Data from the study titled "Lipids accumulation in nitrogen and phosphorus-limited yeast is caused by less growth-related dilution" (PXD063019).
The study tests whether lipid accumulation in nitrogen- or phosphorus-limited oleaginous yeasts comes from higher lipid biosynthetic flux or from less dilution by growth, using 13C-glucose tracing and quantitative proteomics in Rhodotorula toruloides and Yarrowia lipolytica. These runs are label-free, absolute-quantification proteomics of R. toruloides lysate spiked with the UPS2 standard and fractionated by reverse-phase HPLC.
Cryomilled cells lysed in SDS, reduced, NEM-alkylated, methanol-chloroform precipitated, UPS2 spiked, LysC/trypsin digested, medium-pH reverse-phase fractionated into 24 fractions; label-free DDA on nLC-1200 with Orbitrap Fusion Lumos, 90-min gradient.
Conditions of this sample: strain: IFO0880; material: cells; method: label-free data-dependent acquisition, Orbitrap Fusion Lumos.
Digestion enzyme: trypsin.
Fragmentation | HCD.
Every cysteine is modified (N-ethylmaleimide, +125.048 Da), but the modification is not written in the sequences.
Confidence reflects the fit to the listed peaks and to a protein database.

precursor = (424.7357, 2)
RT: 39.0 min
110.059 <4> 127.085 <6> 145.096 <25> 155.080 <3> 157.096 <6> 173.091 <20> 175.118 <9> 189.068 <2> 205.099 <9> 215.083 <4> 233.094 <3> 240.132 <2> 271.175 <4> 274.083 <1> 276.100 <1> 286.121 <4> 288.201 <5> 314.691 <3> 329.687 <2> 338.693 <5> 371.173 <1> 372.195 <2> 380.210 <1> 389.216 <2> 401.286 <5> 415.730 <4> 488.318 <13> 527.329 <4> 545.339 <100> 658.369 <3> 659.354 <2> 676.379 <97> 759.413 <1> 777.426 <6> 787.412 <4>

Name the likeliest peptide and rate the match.
ATMGSIIR - 99%

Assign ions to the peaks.
175.118 is y1, 288.201 is y2, 401.286 is y3, 488.318 is y4, 545.339 is y5, 676.379 is y6, 338.693 is y6++, 777.426 is y7, 389.216 is y7++, 173.091 is b2, 271.175 is y2-NH3, 527.329 is y5-H2O, 658.369 is y6-H2O, 659.354 is y6-NH3, 329.687 is y6-H2O++, 759.413 is y7-H2O, 380.210 is y7-H2O++, 155.080 is b2-H2O, 286.121 is b3-H2O, 145.096 is a2, 415.730 is prec-H2O++, 189.068 is internal MG, 205.099 is internal TM-CO, 215.083 is internal TM-H2O, 233.094 is internal TM, 276.100 is internal MGS

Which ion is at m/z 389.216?
m/z 389.216 represents y7++, namely the last 7 residues (TMGSIIR), charge 2+.

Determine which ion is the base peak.
The m/z 545.339 peak is y5, meaning the last 5 residues (GSIIR), charge 1+.

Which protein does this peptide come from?
isopentenyl-diphosphate Delta-isomerase (AAT19DRAFT_16203, A0A2T0A644, Rhodotorula toruloides), residues 244 to 251 (other genes whose proteins hold it: 6).

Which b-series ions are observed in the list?
b2.